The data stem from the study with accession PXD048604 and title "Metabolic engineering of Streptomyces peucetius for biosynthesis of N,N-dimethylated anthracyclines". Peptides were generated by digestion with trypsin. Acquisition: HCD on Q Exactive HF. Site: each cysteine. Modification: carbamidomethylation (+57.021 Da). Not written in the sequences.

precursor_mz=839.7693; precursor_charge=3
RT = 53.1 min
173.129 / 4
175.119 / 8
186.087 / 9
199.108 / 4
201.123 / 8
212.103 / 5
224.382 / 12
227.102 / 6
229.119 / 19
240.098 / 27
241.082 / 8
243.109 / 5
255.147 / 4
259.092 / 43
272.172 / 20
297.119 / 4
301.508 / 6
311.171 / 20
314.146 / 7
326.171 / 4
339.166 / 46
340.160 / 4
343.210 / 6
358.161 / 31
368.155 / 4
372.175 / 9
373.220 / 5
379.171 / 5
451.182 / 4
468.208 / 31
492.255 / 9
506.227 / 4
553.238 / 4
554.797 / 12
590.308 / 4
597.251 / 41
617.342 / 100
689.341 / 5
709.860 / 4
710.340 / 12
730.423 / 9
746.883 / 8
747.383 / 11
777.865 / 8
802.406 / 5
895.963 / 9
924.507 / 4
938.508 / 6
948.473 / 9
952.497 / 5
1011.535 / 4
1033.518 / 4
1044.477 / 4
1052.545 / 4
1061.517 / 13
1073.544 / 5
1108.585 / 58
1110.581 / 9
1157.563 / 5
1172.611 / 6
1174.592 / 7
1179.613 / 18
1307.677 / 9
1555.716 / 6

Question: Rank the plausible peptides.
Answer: QQVEEIIGQGQQAPSGHIPFTPR
P(correct): 99%

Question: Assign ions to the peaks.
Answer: 175.119 -> y1 +R, 272.172 -> y2 +P, 373.220 -> y3 +T, 617.342 -> y5 +PF, 730.423 -> y6 +I, 924.507 -> y8 +GH, 1011.535 -> y9 +S, 1108.585 -> y10 +P, 554.797 -> y10^2, 1179.613 -> y11 +A, 590.308 -> y11^2, 1307.677 -> y12 +Q, 746.883 -> y14^2 +GQ, 895.963 -> y17^2 +IGQ, 952.497 -> y18^2 +I, 255.147 -> y2-NH3, 709.860 -> y13-NH3^2, 802.406 -> y15-NH3^2, 240.098 -> b2-NH3, 339.166 -> b3-NH3, 468.208 -> b4-NH3, 597.251 -> b5-NH3, 710.340 -> b6-NH3, 186.087 -> int. GQ, 199.108 -> int. TP, 201.123 -> int. VE-CO, 229.119 -> int. VE, 241.082 -> int. EE-H2O, 243.109 -> int. GQG, 259.092 -> int. EE, 314.146 -> int. QGQ, 358.161 -> int. VEE, 372.175 -> int. EEI, 379.171 -> int. PSGH, 492.255 -> int. PSGHI, 747.383 -> y14^2 iso1

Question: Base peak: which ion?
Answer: That's y5 at m/z 617.342, in other words the last 5 residues (PFTPR), charge 1+.

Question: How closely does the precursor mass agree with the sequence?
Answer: +3.5 ppm, based on a calculated m/z of 839.7663.

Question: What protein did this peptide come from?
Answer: ATP-dependent Clp protease ATP-binding subunit (OGH68_20580, A0ABY6ICN5), residues 61 to 83.

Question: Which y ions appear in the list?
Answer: y1, y2, y3, y5, y6, y8, y9, y10, y11, y12, y14, y17 and y18.